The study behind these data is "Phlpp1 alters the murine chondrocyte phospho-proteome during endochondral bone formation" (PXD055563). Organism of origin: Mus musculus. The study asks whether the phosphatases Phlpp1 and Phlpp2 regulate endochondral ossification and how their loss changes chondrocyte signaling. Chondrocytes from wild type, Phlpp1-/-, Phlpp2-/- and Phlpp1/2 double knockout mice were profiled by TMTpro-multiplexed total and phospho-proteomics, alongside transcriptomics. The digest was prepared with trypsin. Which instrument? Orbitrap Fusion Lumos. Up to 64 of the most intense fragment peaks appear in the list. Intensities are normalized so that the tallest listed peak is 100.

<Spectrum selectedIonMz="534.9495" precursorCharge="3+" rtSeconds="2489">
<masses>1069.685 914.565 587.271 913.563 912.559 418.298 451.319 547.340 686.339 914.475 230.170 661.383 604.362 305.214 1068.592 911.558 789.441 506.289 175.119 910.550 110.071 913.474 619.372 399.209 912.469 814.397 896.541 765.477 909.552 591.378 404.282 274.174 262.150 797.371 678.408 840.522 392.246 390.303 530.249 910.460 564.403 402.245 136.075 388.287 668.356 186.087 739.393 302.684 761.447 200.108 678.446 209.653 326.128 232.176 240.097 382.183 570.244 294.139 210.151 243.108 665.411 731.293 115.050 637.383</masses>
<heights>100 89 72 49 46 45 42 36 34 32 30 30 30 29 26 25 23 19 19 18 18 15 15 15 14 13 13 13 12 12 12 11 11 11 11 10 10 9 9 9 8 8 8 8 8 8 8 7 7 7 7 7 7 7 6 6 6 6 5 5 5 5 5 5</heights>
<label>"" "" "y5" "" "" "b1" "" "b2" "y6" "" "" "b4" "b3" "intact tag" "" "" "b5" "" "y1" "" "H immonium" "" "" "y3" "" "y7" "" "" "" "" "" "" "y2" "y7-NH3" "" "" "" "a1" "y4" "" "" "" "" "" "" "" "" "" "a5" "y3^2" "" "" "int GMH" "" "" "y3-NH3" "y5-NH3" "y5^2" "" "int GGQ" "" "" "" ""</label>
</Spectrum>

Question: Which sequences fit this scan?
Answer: (tmtpro)-LEGGQQVGMHSR, 99%

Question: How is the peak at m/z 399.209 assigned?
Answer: m/z 399.209 is labelled y3, which refers to the last 3 residues (HSR), charge 1+.

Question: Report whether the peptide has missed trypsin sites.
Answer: Missed cleavages: none.

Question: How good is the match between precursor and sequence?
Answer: Theory gives m/z 534.9496; the error is then -0.1 ppm.